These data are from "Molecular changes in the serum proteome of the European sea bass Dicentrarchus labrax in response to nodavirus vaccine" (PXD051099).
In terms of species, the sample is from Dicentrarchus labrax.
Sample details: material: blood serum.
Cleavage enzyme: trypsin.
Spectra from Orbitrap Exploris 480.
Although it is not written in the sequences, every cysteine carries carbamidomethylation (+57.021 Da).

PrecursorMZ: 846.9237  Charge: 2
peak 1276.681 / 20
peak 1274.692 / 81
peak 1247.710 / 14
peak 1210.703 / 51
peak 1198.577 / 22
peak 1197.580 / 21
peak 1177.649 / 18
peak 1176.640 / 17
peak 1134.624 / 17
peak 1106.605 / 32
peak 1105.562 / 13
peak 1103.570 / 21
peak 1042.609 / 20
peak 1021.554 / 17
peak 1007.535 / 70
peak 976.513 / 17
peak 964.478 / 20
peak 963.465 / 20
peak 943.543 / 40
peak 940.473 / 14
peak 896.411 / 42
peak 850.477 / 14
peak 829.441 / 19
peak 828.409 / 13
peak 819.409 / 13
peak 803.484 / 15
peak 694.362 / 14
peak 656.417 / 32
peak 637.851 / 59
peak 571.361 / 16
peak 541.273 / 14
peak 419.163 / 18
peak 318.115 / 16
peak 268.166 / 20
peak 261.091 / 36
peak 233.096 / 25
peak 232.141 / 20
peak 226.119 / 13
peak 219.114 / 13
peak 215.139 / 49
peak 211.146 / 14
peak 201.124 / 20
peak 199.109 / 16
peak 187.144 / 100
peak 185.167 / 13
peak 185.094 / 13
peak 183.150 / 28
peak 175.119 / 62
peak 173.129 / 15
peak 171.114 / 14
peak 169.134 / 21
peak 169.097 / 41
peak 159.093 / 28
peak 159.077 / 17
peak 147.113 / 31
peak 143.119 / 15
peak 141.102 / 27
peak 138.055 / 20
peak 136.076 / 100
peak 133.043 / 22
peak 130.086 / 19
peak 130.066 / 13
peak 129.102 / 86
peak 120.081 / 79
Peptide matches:
1. MEGTPAVGM(ox)FPLTLGR - 99%
Modified residues: oxidation on M9
Monoisotopic mass: 1691.8375 Da
Matched intensity: 38%
Bonds covered: 10 of 15
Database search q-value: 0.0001
Measured neutral mass: 1691.833 Da
Fragment matches: 120.081 [imm. F] | 175.119 [y1] | 232.141 [y2] | 233.096 [a2] | 261.091 [b2] | 268.166 [internal PAV] | 318.115 [b3] | 419.163 [b4] | 637.851 [y12²⁺] | 656.417 [y6] | 803.484 [y7] | 943.543 [y9-CH4SO] | 1007.535 [y9] | 1042.609 [y10-CH4SO] | 1106.605 [y10] | 1177.649 [y11] | 1210.703 [y12-CH4SO] | 1274.692 [y12]